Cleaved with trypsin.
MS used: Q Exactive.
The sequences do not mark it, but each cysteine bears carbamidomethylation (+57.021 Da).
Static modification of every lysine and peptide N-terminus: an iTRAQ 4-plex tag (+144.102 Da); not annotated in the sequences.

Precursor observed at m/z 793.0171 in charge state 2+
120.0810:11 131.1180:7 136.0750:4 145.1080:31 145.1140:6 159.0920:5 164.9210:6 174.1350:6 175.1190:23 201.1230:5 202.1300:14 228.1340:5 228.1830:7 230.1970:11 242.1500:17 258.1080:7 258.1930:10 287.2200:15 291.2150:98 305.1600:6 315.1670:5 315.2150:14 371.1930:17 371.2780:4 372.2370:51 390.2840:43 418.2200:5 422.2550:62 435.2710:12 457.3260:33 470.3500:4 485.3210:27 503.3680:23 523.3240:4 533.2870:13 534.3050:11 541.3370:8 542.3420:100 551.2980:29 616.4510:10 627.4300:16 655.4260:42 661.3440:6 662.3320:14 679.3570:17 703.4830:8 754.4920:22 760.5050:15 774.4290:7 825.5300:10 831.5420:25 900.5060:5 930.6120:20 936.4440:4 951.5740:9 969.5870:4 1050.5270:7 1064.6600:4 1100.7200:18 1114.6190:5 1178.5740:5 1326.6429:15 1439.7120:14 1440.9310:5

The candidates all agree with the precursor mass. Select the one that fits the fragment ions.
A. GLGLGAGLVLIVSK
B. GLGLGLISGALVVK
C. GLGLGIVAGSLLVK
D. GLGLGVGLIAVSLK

C, that is, GLGLGIVAGSLLVK. b and y ions matched to peaks: 8 for A, 10 for B, 18 for C and 7 for D.

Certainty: confident, 99%
Matched peaks: tag ion (145.1080) | a1 (174.1350) | SL internal (201.1230) | b1 (202.1300) | GLG internal (228.1340) | a2 (287.2200) | y1 (291.2150) | VAGS internal (315.1670) | b2 (315.2150) | b3 (372.2370) | y2 (390.2840) | a4 (457.3260) | b4 (485.3210) | y3 (503.3680) | b5 (542.3420) | y4 (616.4510) | a6 (627.4300) | b6 (655.4260) | y5 (703.4830) | b7 (754.4920) | y6 (760.5050) | b8 (825.5300) | y7 (831.5420) | y8 (930.6120) | b10-H2O (951.5740) | b10 (969.5870) | b11-H2O (1064.6600) | y10 (1100.7200)